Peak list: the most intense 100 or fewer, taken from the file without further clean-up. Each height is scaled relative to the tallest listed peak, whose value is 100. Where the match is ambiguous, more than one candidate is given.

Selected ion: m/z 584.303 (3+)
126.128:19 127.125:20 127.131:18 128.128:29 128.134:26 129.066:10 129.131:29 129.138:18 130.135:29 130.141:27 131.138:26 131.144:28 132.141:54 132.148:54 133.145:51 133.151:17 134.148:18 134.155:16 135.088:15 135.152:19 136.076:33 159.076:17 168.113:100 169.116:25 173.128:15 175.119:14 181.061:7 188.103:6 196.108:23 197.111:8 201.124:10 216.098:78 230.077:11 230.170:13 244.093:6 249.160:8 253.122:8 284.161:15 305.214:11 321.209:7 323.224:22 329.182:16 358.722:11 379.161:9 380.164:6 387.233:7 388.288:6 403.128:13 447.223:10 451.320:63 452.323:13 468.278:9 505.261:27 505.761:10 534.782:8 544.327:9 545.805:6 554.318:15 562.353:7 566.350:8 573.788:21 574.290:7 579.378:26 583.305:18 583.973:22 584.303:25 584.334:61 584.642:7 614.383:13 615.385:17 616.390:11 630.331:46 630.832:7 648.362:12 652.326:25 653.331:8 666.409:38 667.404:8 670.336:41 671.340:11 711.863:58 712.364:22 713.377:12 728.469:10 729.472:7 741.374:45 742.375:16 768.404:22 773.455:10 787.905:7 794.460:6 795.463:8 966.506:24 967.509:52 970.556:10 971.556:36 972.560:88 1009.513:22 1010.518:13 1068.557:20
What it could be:
1) TNIYLDEEGHQK(+304.21) (prob. 0.99)
Modified residues: a TMTpro tag on K12; Calculated mass: 1749.8858 Da; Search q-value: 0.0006; Organism: Mus musculus; Residues whose order the peaks leave open: T1-N2, D6-E8
Labelled peaks:
  126.128 reporter
  127.125 reporter
  127.131 reporter
  128.128 reporter
  128.134 reporter
  129.131 reporter
  129.138 reporter
  130.135 reporter
  130.141 reporter
  131.138 reporter
  131.144 reporter
  132.141 reporter
  132.148 reporter
  133.145 reporter
  133.151 reporter
  134.148 reporter
  134.155 reporter
  135.152 reporter
  136.076 Y immonium
  188.103 a2
  216.098 b2
  305.214 intact tag
  329.182 b3
  358.722 y3^2
  387.233 y4^2
  451.320 y1
  452.323 y1 isotope
  562.353 y2-NH3
  573.788 y7^2
  574.290 y7^2 isotope
  579.378 y2
  584.303 parent^3
  584.642 parent^3 isotope
  630.331 y8^2
  630.832 y8^2 isotope
  711.863 y9^2
  712.364 y9^2 isotope
  768.404 y10^2
  773.455 y4

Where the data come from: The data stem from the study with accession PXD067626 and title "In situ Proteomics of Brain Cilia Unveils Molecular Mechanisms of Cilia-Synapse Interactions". The sample was prepared from Mus musculus. Sample details: extract: streptavidin-enriched biotinylated proteins; fraction: fraction 3. Cleavage enzyme: trypsin. Fragmentation was carried out by HCD.